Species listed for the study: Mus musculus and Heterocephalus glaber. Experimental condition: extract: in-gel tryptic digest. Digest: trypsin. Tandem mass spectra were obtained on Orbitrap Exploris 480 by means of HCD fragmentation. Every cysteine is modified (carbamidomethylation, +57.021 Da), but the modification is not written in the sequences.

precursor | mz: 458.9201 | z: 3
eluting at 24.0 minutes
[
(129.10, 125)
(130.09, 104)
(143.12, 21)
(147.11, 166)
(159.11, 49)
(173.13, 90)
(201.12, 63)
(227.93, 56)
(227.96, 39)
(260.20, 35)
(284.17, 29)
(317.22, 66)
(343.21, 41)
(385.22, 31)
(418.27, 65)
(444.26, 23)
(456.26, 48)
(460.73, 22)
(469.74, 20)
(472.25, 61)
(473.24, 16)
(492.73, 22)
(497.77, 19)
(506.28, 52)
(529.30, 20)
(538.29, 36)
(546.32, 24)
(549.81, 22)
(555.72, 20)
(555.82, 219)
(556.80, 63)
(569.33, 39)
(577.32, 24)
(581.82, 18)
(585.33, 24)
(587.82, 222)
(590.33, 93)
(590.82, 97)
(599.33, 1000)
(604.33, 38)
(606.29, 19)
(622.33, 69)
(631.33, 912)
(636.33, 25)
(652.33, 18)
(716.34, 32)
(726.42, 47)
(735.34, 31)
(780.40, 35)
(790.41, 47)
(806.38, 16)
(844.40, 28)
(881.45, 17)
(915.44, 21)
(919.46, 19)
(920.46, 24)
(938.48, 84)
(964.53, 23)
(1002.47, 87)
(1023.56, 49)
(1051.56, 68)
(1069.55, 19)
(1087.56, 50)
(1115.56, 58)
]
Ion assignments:
mz,ion
147.11,y1 +K
260.20,y2 +I
317.22,y3 +G
159.11,y3^2+
418.27,y4 +T
546.32,y5 +Q
790.41,y7 +PM[Oxidation]
919.46,y8 +E
538.29,y9^2+ +R
587.82,y10^2+ +V
631.33,y11^2+ +S
201.12,b2 +IS
585.33,b5 +VRE
1115.56,b10
129.10,y1-H2O
130.09,y1-NH3
529.30,y5-NH3
726.42,y7-CH4SO
506.28,y9-CH4SO^2+
555.82,y10-CH4SO^2+
599.33,y11-CH4SO^2+
622.33,y11-H2O^2+
1051.56,b10-CH4SO
173.13,a2
1087.56,a10
343.21,int SVR
472.25,int SVRE
Peptide: ISVREPM[Oxidation]QTGIK (0.99)
Modifications: oxidation on M7 | Elemental formula: C58H103N17O19S | Calculated mass: 1373.7337 Da | Precursor mass error: +3.5 ppm | Measured neutral mass: 1373.738 Da | Residues whose order the peaks leave open: P6-M7
Apparently also in the isolation window: KSNFEEALATHK, charge 3, m/z 458.91; its peaks: y2 284.17, y3 385.22, y4 456.26, b5 606.29, b6 735.34